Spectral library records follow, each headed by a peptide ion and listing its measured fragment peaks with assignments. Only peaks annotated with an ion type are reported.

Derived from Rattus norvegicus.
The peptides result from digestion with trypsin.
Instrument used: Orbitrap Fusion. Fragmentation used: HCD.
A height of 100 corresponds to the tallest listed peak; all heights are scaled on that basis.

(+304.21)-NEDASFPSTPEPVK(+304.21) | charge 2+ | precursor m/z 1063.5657
305.214 21 cleaved tag
419.257 16 b1
451.320 76 y1
520.305 5 a2
548.299 13 b2
550.388 5 y2
647.441 100 y3
663.326 48 b3
706.368 4 a4
734.364 24 b4
793.400 11 a5
803.386 14 b5-H2O
821.395 44 b5
855.526 4 y5-H2O
873.535 52 y5
940.468 18 a6
950.453 28 b6-H2O
968.463 29 b6
974.578 9 y6
1140.658 4 y8-H2O
1158.666 26 y8
1235.587 7 b9-H2O
1253.593 4 b9
1305.738 4 y9
Confidence: 99%

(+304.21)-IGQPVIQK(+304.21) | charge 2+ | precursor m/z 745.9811
169.133 7 internal PV-CO
197.128 7 internal PV
305.214 46 cleaved tag
310.212 6 internal PVI
382.208 5 internal GQPV
390.304 40 a1
418.298 64 b1
438.271 6 internal QPVI
451.320 50 y1
475.320 28 b2
562.352 15 y2-NH3
575.384 31 a3
579.379 47 y2
603.378 100 b3
692.463 37 y3
700.432 6 b4
737.467 4 precursor-NH3(2+)
771.505 10 a5
791.530 5 y4
799.500 34 b5
888.584 72 y5
912.584 19 b6
1040.642 10 b7
1073.663 17 y7
Confidence: 99%

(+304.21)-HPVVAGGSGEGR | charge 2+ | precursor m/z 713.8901
158.092 3 y1-NH3
169.133 4 internal PV-CO
175.119 6 y1
197.128 4 internal PV
215.114 2 y2-NH3
232.140 16 y2
296.197 4 internal PVV
305.214 16 cleaved tag
367.234 2 internal PVVA
414.278 48 a1
418.205 2 y4
442.273 67 b1
481.276 2 internal PVVAGG
505.237 2 y5
562.258 2 y6
602.253 4 y7-NH3
610.399 3 a3
619.279 7 y7
638.395 5 b3
673.290 2 y8-NH3
690.316 9 y8
737.463 4 b4
772.359 1 y9-NH3
789.385 9 y9
808.498 1 b5
888.453 3 y10
967.494 3 y11-H2O
968.481 6 y11-NH3
985.506 100 y11
Confidence: 99%

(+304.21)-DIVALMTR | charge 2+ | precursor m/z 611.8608
158.092 13 y1-NH3
175.119 71 y1
259.140 22 y2-NH3
276.167 11 y2
284.197 12 internal IVA
305.214 25 cleaved tag
390.180 9 y3-NH3
420.241 32 b1
520.291 9 y4
533.325 27 b2
574.297 6 y5-NH3
591.328 10 y5
632.393 27 b3
690.396 10 y6
703.430 59 b4
803.480 100 y7
816.514 32 b5
Confidence: 99%

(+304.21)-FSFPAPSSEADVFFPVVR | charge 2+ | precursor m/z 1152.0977
120.081 28 imm F
175.119 83 y1
274.187 36 y2
305.214 100 cleaved tag
424.288 31 a1
452.283 71 b1
470.308 20 y4
539.315 75 b2
658.388 32 a3
686.383 57 b3
854.470 24 b5
863.513 59 y7
926.463 28 y17(2+)
Confidence: 90%

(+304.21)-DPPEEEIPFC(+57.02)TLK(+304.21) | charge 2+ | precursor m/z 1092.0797
227.102 2 internal PE
305.214 14 cleaved tag
324.155 5 internal PPE
405.158 2 internal PFC(+57.02)
420.241 100 b1
451.320 32 y1
453.197 6 internal PPEE
485.187 3 internal PEEE
517.294 5 b2
564.404 6 y2
582.240 21 internal PPEEE
619.290 2 internal PFC(+57.02)TL
665.451 9 y3
695.323 17 internal PPEEEI
743.389 2 b4
825.481 8 y4
872.431 5 b5
882.463 10 y12(2+)
972.546 2 y5
1001.472 11 b6
1051.587 3 y6-H2O
1069.601 43 y6
1086.556 4 a7
1114.557 11 b7
1182.685 3 y7
1763.918 7 y12
Confidence: 99%